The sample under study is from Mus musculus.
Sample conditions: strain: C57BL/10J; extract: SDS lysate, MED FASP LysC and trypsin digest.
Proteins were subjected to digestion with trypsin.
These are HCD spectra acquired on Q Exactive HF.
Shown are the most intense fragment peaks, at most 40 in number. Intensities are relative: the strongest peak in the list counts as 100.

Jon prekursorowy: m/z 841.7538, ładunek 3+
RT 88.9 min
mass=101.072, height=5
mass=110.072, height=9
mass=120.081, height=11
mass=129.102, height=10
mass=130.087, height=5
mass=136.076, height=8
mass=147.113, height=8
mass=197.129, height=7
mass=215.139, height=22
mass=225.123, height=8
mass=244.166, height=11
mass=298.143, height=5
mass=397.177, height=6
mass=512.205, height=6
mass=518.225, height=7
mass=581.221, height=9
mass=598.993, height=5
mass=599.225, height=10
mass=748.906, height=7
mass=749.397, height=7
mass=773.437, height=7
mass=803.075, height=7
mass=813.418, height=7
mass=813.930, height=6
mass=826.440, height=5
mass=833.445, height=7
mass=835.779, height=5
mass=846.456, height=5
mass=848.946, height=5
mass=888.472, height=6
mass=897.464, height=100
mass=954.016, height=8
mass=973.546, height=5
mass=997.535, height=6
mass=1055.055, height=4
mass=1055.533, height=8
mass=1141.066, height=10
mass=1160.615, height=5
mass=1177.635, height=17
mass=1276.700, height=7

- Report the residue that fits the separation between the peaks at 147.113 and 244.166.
  Subtraction gives 97.053, which matches the residue mass of proline (P) (97.053).

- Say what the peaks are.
  147.113 is y1 | 244.166 is y2 | 773.437 is y8 | 973.546 is y10 | 1177.635 is y12 | 1276.700 is y13 | 748.906 is y15(2+) | 813.418 is y16(2+) | 848.946 is y17(2+) | 897.464 is y18(2+) | 954.016 is y19(2+) | 997.535 is y20(2+) | 1055.055 is y21(2+) | 1141.066 is y23(2+) | 129.102 is y1-H2O | 130.087 is y1-NH3 | 1160.615 is y12-NH3 | 888.472 is y18-H2O(2+) | 225.123 is b2-H2O | 397.177 is b4-H2O | 512.205 is b5-H2O | 599.225 is b6-H2O | 215.139 is a2 | 298.143 is int(PAE) | 518.225 is int(PAEGY) | 120.081 is immonium F | 136.076 is immonium Y

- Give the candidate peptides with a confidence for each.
  ELGDDSLPAEGYVGFSLGARSASPK
Probability correct: 99%

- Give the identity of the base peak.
  You are looking at y18(2+) at m/z 897.464, which corresponds to the last 18 residues (PAEGYVGFSLGARSASPK), charge 2+.

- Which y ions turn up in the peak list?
  y1, y2, y8, y10, y12, y13, y15, y16, y17, y18, y19, y20, y21 and y23.

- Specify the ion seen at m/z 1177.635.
  mz=1177.635; ion=y12; description=the last 12 residues (GFSLGARSASPK), charge 1+

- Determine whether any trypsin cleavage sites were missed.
  Cleavage was missed after R20, for a total of 1.